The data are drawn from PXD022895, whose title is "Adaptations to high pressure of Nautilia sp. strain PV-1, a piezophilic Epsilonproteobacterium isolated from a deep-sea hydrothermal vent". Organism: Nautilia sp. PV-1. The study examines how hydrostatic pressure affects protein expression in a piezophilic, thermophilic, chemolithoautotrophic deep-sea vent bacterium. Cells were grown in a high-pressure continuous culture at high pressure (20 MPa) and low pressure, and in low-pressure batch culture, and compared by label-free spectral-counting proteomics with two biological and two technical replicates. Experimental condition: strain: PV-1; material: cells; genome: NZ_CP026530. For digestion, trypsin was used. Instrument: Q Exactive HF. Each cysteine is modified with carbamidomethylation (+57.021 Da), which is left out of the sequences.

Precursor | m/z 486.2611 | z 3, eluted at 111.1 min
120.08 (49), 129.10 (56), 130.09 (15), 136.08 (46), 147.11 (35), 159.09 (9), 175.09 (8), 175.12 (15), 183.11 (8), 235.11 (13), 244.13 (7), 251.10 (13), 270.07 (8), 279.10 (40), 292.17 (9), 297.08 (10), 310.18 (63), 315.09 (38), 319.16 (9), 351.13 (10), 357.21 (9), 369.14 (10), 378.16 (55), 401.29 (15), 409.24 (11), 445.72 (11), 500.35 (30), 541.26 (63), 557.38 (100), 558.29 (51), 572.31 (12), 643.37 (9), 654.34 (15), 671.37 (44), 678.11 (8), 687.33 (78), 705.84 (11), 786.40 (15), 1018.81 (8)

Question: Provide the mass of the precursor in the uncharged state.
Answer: The calculation (m/z − 1.00728) × 3 returns 1455.761 Da.

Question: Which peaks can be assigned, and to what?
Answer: y1 147.11; y2 310.18; y3 409.24; y4 572.31; y5 687.33; y6 786.40; b2 244.13; b3 357.21; b5 558.29; b6 671.37; y1-H2O 129.10; y1-NH3 130.09; y2-H2O 292.17; b5-NH3 541.26; b6-NH3 654.34; a6 643.37; internal DY-CO 251.10; internal DY 279.10; internal VDY 378.16; Imm-Y 136.08

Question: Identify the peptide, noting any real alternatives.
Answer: KDISNLVDYVYK - 99%

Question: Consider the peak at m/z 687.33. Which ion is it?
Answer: Ion: y5. m/z: 687.33. Corresponds to the last 5 residues (DYVYK), charge 1+.

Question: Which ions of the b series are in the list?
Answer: b2, b3, b5 and b6.

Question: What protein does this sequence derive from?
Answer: DNA-directed RNA polymerase subunit beta' (rpoC, B9L7J7, Nautilia profundicola), residues 590 to 601.

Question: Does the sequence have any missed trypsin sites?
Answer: Uncut after K1; total 1.